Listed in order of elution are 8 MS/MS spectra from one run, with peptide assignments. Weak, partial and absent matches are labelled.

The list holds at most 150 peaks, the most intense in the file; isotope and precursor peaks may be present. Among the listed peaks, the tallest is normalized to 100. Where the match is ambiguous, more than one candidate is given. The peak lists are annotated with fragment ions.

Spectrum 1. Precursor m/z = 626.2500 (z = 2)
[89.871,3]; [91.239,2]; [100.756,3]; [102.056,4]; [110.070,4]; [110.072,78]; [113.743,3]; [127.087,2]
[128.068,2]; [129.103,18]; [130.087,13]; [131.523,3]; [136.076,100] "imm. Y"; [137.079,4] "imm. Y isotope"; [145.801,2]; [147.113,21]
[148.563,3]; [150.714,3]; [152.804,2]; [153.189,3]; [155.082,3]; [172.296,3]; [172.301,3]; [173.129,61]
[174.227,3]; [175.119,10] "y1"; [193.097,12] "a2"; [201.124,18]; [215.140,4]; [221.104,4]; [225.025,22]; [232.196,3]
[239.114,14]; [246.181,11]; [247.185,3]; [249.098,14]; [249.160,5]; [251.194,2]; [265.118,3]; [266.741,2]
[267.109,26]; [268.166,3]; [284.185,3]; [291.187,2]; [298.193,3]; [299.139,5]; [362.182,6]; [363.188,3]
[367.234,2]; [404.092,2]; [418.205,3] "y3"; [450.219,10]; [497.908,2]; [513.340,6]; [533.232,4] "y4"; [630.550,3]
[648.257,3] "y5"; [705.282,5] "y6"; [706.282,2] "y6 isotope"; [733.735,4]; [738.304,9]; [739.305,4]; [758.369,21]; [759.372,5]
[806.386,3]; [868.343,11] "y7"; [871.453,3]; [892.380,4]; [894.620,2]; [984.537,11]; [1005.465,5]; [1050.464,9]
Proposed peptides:
1) GYYYGDDQDR (confidence 85%)
Modifications: none | Backbone bonds with an ion: 6 of 9

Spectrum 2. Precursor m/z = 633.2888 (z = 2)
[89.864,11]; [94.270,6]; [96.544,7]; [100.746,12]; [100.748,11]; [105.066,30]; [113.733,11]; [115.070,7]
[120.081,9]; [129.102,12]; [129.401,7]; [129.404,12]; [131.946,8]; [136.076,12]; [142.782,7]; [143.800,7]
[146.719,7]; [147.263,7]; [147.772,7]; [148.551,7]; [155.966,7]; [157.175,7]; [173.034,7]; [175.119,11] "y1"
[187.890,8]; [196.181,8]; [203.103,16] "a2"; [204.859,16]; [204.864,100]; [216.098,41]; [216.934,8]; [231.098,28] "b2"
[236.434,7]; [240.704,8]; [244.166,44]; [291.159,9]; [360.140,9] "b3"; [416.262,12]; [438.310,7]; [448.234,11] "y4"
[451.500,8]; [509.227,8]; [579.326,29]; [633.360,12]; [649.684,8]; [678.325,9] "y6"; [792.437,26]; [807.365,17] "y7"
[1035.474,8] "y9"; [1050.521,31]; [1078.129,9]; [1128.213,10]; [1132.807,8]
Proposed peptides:
1) TEEVETEACVR (confidence 99%)
Modifications: none | Backbone bonds with an ion: 6 of 10

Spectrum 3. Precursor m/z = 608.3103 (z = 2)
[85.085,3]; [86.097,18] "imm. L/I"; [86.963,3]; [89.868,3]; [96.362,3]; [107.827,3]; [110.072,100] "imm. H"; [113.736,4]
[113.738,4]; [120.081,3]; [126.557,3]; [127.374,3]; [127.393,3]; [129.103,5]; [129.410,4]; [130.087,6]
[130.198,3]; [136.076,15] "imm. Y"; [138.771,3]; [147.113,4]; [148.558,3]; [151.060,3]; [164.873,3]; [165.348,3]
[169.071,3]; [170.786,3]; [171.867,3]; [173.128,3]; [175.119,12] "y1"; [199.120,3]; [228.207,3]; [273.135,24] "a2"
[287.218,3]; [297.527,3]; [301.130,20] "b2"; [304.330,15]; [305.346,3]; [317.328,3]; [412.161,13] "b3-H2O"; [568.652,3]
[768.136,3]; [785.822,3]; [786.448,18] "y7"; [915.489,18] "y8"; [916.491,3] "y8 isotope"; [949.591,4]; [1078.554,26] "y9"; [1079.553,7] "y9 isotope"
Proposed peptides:
1) HYEGAEQILR (confidence 55%)

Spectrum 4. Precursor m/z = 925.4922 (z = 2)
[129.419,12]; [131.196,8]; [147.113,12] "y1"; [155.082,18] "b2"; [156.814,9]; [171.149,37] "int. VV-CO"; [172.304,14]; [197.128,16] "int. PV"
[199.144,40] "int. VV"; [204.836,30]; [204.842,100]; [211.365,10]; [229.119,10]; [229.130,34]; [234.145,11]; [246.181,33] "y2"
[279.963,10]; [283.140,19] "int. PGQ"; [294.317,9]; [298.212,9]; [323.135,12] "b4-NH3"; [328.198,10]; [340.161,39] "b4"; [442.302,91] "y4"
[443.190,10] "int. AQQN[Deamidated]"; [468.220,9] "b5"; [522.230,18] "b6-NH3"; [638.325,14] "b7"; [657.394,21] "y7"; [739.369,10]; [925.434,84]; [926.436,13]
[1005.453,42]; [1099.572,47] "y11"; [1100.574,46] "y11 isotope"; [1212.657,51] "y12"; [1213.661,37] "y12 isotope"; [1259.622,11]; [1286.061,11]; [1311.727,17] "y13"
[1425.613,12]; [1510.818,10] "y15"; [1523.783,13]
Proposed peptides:
1) GPGQQAVIAQQN[Deamidated]SGAPVVK (confidence 50%)
2) GPGQQAVIAQ[Deamidated]QNSGAPVVK (confidence 25%)
3) GPGQQAVIAQQ[Deamidated]NSGAPVVK (confidence 20%)
These differ only in where the modification sits.

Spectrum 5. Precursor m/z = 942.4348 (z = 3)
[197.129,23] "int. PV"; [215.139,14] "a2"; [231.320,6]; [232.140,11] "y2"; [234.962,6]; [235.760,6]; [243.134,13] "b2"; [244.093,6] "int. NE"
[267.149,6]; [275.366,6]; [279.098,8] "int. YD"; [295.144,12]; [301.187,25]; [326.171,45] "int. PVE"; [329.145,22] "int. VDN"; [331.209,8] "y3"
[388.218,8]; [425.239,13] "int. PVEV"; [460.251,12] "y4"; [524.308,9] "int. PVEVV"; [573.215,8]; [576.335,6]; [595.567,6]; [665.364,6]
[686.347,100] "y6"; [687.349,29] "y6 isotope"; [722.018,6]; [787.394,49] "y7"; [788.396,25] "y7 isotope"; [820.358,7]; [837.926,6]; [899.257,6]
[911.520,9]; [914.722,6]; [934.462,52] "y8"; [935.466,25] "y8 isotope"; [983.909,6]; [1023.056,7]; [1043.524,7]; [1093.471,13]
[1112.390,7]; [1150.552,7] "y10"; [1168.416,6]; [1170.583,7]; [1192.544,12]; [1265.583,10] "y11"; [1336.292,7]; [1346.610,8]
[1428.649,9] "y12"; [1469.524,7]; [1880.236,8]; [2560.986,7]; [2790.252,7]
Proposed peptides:
1) EIPVEVVDNEDGTYDCLFTPEEVGR (confidence 90%)
Modifications: none | Backbone bonds with an ion: 10 of 24

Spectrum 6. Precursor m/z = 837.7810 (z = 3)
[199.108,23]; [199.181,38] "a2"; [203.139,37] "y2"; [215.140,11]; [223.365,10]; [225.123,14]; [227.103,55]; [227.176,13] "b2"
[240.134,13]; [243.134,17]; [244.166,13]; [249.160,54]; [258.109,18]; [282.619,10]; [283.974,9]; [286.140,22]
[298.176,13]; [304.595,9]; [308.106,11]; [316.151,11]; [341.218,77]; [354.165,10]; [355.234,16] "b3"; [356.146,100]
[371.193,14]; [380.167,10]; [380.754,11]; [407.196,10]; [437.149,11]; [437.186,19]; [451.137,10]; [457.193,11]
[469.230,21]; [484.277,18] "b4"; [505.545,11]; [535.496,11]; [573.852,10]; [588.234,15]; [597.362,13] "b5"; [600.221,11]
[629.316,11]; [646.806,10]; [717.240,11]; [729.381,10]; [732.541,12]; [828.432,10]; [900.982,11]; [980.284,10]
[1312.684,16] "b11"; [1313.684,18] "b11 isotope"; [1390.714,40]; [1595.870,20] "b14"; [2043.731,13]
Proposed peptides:
1) ILQELKPTMEELGLSTPEELGLA (confidence 90%)
Modifications: none | Backbone bonds with an ion: 7 of 22

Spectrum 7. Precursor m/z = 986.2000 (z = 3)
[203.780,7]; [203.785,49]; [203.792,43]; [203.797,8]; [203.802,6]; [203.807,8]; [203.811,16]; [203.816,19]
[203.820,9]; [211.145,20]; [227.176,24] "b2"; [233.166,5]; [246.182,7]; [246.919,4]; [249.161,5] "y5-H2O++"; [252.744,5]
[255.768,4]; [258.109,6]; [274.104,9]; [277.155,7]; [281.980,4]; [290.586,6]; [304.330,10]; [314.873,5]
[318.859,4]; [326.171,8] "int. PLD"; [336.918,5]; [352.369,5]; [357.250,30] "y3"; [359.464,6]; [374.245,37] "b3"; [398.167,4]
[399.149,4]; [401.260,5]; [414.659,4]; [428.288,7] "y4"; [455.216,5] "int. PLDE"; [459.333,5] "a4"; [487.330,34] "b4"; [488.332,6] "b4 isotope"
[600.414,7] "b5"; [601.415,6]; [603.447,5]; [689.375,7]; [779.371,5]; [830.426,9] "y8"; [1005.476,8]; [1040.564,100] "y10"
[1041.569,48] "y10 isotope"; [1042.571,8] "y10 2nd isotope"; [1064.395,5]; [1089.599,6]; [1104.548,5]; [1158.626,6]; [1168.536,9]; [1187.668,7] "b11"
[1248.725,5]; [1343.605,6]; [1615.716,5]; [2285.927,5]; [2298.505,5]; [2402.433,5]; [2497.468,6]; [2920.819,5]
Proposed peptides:
1) LLFLITDSGQVLGQ[Deamidated]ETSIPLDEASAPLK (confidence 45%)
2) LLFLITDSGQVLGQETSIPLDEASAPLK via the M+1 peak (confidence 35%)
3) LLFLITDSGQ[Deamidated]VLGQETSIPLDEASAPLK (confidence 10%)
A deamidated peptide is hard to tell from a heavier isotope of the unmodified one.

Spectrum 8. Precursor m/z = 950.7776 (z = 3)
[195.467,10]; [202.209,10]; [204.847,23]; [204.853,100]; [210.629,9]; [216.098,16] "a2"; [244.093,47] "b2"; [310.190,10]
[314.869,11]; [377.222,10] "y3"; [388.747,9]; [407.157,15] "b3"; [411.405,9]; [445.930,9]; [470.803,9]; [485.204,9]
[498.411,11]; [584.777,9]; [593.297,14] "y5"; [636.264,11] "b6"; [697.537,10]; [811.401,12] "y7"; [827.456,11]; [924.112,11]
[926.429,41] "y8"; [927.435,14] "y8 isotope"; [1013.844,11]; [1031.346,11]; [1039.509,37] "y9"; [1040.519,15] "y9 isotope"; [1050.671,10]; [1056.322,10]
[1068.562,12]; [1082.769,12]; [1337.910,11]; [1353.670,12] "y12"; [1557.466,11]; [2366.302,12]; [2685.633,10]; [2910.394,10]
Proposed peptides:
1) NEYSAAYN[Deamidated]LQDQVNSLIDAFSEMVK (confidence 55%)
2) NEYSAAYNLQDQ[Deamidated]VNSLIDAFSEMVK (confidence 15%)
3) NEYSAAYNLQ[Deamidated]DQVNSLIDAFSEMVK (confidence 15%)

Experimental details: Proteins were digested with trypsin. The peptides were measured on Q Exactive.